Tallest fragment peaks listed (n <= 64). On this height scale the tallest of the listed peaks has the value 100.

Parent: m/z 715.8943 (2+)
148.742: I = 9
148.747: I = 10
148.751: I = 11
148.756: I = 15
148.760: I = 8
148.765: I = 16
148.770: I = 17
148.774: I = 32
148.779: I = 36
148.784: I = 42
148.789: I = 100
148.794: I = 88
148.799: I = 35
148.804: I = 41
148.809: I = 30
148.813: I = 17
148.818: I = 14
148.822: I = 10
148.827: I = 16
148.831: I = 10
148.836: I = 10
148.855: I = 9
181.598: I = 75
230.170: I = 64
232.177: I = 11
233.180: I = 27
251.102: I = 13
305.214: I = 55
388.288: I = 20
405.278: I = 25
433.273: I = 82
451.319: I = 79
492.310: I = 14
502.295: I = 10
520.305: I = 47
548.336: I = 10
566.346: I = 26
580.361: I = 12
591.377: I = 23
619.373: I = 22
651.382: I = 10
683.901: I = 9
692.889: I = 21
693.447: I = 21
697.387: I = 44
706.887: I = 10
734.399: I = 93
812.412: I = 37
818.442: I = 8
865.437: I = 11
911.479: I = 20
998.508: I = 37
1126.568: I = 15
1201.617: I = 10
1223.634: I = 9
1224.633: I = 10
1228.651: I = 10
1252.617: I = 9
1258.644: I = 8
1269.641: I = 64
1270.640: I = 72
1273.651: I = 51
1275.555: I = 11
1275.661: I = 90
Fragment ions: 305.214 intact tag; 405.278 a(1)+; 433.273 b(1)+; 451.319 y(1)+; 492.310 a(2)+; 502.295 b(2)-H2O+; 520.305 b(2)+; 548.336 y(2)-H2O+; 566.346 y(2)+; 591.377 a(3)+; 619.373 b(3)+; 697.387 y(3)+; 706.887 parent-H2O++; 734.399 b(4)+; 812.412 y(4)+; 865.437 b(5)+; 911.479 y(5)+; 998.508 y(6)+
What it could be: {"(+304.21)-QSVDMS(+27.99)K(+304.21)": "good, 90%"}
Molecular formula: C48[13C]14H105N11[15N]4O20S
Calculated monoisotopic mass: 1429.7732 Da
Explained intensity: 34%
Bonds covered: 6 of 6
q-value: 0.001
Protein: Adrenodoxin, mitochondrial (Fdx1, P46656)
Protein positions: 180-186
Species: Mus musculus
Measured neutral mass: 1429.774 Da
Order taken from the database: none

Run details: Species sampled: Mus musculus. Conditions of this sample: material: liver; mixed channels: liver from 8 mouse strains (129S1/SvImJ, A/J, C57BL/6J, CAST/EiJ, NOD/ShiLtJ, NZO/HlLtJ, PWK/PhJ, WSB/EiJ). Proteolysis was carried out with trypsin. Instrument used: Orbitrap Eclipse. Fragmentation used: HCD.